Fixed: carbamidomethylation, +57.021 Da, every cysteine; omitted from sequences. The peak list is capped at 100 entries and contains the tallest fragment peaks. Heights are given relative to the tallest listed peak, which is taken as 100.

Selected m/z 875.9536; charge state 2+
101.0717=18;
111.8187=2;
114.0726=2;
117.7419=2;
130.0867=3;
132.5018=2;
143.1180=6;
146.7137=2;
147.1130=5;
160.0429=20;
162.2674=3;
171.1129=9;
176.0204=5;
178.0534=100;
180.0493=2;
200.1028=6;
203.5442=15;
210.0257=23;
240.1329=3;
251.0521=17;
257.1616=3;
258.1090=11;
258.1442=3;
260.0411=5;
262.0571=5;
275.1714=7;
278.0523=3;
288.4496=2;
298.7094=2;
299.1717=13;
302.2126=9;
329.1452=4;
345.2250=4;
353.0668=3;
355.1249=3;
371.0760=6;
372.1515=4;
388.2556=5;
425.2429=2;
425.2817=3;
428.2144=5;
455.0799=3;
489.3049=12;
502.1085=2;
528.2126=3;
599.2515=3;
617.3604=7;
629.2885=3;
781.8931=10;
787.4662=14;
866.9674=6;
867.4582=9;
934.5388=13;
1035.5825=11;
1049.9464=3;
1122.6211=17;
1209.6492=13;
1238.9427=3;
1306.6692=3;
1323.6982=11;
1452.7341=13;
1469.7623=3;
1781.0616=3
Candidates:
1) VAQENSSTFGLQTLQK [99%]
PTMs: none
Formula: C75H123N21O27
Theoretical neutral mass: 1749.8897 Da
Mass error: +1.7 ppm
Bonds covered: 13 of 15
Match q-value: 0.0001
Annotated peaks: imm Q = 101.07, y10 = 1122.62, y7 = 787.47, y11 = 1209.65, y8 = 934.54, b3 = 299.17, y13 = 1452.73, y4 = 489.30, y12 = 1323.70, y9 = 1035.58, y14-H2O²⁺ = 781.89, b2 = 171.11, y2 = 275.17, y5 = 617.36, a2 = 143.12, b4 = 428.21, y1 = 147.11, y3 = 388.26, internal QEN = 372.15, internal AQE = 329.15, y2-NH3 = 258.14, y2-H2O = 257.16, y1-NH3 = 130.09, y12-NH3 = 1306.67, b6 = 629.29

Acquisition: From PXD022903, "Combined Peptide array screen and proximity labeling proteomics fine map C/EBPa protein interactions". This sample is of Homo sapiens origin. The sample: strain: NB4; material: cells; genotype: BirA* ligase only (control); extract: neutravidin pulldown of biotinylated proteins; method: BioID, label-free DDA, Q Exactive HF-X. The protease used was trypsin. Spectra were acquired by HCD fragmentation.